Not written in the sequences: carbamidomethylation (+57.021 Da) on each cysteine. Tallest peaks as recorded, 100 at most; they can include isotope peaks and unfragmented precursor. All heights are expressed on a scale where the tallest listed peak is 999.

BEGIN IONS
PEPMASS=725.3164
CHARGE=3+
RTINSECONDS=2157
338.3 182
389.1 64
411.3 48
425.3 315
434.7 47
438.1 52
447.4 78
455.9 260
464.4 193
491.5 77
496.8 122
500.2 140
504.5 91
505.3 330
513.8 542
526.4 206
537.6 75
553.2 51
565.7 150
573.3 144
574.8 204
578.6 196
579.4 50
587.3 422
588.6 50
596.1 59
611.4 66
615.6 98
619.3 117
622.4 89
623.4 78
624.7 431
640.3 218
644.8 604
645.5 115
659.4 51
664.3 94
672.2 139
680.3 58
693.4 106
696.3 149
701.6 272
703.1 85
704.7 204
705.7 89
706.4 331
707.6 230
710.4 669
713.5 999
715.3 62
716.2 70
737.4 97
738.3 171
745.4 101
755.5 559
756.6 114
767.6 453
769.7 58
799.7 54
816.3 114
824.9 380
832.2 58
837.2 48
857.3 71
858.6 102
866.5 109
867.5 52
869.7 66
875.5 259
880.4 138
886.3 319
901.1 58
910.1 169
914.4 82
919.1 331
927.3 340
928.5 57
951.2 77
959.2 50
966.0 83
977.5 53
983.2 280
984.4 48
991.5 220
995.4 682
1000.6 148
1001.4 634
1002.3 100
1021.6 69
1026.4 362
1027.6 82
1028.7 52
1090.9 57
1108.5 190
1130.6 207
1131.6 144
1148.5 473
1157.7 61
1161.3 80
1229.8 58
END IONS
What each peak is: y3 +SYR 425.3, y4 +T 526.4, y5 +N 640.3, y6 +D 755.5, y7 +M 886.3, y8 +D 1001.4, y9 +F 1148.5, y9++ 574.8, y10++ +V 624.7, y17++ 995.4, b7 693.4, b9 +YA 927.3, b9++ 464.4, b10 +V 1026.4, b10++ 513.8, b11++ +F 587.3, b12++ +D 644.8, b13++ +M 710.4, b14++ +D 767.6, b15++ +N 824.9, b16++ +T 875.5, b17++ +S 919.1, b18++ +Y 1000.6, y5-H2O 622.4, y6-H2O 737.4, y6-NH3 738.3, b16-H2O++ 866.5, b18-H2O++ 991.5, y6 M+1 756.6, b9 M+1 928.5, y8 M+1 1002.3, b10 M+1 1027.6
Best candidate: ANAHQGNYAVFDMDNTSYR [0.99]
Chemical formula: C92H132N28O32S | Theoretical neutral mass: 2172.9283 Da | Explained intensity: 55% | Backbone bonds with an ion: 12 of 18 | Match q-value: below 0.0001 | Observed mass: 2172.927 Da | Order not fixed by the main ion series: A1-N2, A3-N7, Y8-A9

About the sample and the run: organism=Verticillium longisporum. Experimental condition: strain: Vl43; material: culture supernatant (exoproteome); medium: simulated xylem medium; time: 4 days in test medium after 4 days pre-culture. Digestion: trypsin. Acquisition: CID on LTQ Orbitrap Velos. The fragment scans are low resolution (about ±0.5 m/z).